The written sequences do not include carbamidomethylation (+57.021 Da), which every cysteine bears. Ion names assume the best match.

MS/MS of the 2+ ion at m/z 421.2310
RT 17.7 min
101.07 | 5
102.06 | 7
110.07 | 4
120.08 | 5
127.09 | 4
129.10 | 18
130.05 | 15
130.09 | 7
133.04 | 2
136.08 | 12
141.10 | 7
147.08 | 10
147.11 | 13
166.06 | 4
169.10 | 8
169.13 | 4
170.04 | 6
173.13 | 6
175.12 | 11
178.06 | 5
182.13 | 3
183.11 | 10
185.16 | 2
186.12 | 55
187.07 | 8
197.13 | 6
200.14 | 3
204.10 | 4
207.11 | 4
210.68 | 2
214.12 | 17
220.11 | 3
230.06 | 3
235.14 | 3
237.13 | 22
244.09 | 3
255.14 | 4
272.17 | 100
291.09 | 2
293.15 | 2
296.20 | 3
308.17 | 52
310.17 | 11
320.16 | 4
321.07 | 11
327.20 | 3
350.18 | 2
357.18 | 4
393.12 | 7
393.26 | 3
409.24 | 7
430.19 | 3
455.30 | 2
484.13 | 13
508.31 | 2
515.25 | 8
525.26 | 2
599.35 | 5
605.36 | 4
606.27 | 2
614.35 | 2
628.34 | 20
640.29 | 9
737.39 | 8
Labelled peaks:
y1 +R	175.12
y2 +P	272.17
y4 +QD	515.25
y5 +I	628.34
b2 +NV	214.12
b3 +I	327.20
y2-17	255.14
b3-17	310.17
a2	186.12
internal IQD	357.18
imm(Q)	101.07
Candidate: NVIQDPR
Est. probability: 95%
Also possible: -
PTMs: none
Molecular formula: C35H60N12O12
Calculated mass: 840.4454 Da
Mass error: +2.5 ppm
Matched intensity: 40%
Protein: T-complex protein 1 subunit gamma (LOC116306122, A0A6P8IY04)
Location: 397-403
Measured neutral mass: 840.447 Da

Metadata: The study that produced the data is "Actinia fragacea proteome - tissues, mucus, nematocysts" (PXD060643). This sample is of Actinia fragacea origin. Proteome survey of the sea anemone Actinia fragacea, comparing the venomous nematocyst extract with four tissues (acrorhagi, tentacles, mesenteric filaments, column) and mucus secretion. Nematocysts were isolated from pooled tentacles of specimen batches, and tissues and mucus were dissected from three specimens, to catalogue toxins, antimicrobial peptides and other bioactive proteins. Sample conditions: material: nematocysts; extract: SDT buffer protein extract, trypsin digest. The sample was digested using trypsin. Mass spectrometer used: Q Exactive HF.